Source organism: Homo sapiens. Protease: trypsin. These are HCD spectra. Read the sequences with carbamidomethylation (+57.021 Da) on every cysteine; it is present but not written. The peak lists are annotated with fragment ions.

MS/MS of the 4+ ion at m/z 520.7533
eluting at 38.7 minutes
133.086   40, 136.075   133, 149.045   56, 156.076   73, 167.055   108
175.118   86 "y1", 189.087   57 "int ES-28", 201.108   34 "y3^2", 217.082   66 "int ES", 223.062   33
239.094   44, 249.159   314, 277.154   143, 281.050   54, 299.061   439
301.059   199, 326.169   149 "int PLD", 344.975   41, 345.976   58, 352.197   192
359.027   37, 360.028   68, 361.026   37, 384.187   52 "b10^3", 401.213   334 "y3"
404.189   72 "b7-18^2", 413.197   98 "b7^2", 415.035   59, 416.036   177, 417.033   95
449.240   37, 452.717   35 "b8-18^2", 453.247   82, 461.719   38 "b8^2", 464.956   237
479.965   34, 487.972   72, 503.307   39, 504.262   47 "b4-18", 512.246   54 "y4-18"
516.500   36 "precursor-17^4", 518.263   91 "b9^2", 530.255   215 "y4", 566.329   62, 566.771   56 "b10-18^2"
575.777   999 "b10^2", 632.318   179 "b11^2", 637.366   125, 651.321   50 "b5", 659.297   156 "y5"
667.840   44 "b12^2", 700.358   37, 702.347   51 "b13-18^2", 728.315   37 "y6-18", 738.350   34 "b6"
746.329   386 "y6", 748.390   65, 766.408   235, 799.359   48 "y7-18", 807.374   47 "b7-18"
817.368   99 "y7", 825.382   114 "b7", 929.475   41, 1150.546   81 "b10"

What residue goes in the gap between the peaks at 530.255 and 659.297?
The spacing of 129.042 matches glutamate (E), whose residue mass is 129.043.

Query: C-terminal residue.
The residue is arginine (R).

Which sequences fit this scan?
DRIHESSPLDLASEEPER (prob. 0.99)

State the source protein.
Ankyrin repeat and SOCS box protein 6 (ASB6, Q9NWX5), residues 133 to 150.

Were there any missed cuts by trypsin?
1 skipped, after R2.

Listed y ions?
y1, y3, y4, y5, y6 and y7.